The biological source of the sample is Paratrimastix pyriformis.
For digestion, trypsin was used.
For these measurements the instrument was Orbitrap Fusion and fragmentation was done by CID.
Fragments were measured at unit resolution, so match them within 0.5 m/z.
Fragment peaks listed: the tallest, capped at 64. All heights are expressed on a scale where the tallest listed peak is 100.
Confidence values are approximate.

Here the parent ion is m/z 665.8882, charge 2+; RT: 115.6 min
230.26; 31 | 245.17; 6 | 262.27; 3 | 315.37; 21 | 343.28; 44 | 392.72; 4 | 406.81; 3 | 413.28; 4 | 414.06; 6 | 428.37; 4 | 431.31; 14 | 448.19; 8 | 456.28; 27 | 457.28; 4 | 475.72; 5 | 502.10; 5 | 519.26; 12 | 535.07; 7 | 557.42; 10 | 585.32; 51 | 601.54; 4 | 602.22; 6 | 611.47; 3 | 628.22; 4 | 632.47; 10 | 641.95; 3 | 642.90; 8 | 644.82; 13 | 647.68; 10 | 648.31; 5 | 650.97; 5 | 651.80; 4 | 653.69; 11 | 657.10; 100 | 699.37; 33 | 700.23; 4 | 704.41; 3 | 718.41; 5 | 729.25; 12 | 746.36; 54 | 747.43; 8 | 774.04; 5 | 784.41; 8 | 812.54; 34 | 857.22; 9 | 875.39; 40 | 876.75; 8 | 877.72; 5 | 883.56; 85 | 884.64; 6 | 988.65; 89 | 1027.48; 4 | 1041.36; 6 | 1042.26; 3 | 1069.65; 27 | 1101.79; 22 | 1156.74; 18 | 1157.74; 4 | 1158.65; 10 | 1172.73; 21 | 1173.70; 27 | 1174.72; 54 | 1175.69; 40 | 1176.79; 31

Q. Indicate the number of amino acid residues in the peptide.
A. Number of residues: 9.

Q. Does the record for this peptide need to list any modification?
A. Yes (a TMT 6/10/11-plex tag on the N-terminus).

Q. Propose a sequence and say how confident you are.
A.
1. (+229.16)-LLENIAWSR (99%)

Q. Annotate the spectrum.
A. 657.10 is parent-H2O++, 988.65 is y8+, 883.56 is b6+, 746.36 is y6+, 585.32 is b3+, 343.28 is b1+, 875.39 is y7+, 812.54 is b5+, 699.37 is b4+, 1069.65 is b7+, 456.28 is b2+, 315.37 is a1+, 1156.74 is b8+, 519.26 is y4+, 632.47 is y5+, 557.42 is a3+, 747.43 is y6+ 13C, 448.19 is y3+, 884.64 is b6+ 13C, 245.17 is y2-NH3+, 428.37 is a2+, 700.23 is b4+ 13C, 1157.74 is b8+ 13C, 457.28 is b2+ 13C, 262.27 is y2+

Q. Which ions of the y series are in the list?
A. y2, y3, y4, y5, y6, y7 and y8.

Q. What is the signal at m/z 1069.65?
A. The ion b7+ gives the peak at m/z 1069.65; it corresponds to the first 7 residues (LLENIAW), charge 1+.

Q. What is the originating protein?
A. Autophagy-related protein 9 (PAPYR_8869, A0ABQ8U9Q2), residues 632 to 640.